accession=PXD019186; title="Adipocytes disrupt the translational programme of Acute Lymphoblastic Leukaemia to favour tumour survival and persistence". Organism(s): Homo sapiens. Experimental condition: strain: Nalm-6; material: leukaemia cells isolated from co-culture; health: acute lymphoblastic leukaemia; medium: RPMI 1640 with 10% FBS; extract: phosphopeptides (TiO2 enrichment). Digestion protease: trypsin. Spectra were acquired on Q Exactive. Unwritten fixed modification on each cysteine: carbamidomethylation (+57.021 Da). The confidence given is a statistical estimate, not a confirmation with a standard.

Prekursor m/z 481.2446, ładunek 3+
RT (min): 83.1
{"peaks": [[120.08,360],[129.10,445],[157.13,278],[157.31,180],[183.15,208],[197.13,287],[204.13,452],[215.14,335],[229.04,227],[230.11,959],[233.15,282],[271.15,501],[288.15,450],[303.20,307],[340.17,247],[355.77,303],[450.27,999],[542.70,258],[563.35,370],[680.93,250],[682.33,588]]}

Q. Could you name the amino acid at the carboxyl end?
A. K, lysine.

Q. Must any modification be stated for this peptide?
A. Yes, it bears phosphorylation on S3.

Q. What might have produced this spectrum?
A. RNS(ph)LGGDVLFVGK, probability 99%

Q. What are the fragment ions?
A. 120.08: F immonium, 129.10: y1-H2O, 204.13: y2, 271.15: b2, 303.20: y3, 340.17: b3-H3PO4, 450.27: y4, 563.35: y5, 682.33: b7-H3PO4

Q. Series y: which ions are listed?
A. y2, y3, y4 and y5.

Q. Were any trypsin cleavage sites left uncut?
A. 1, on the C-terminal side of R1.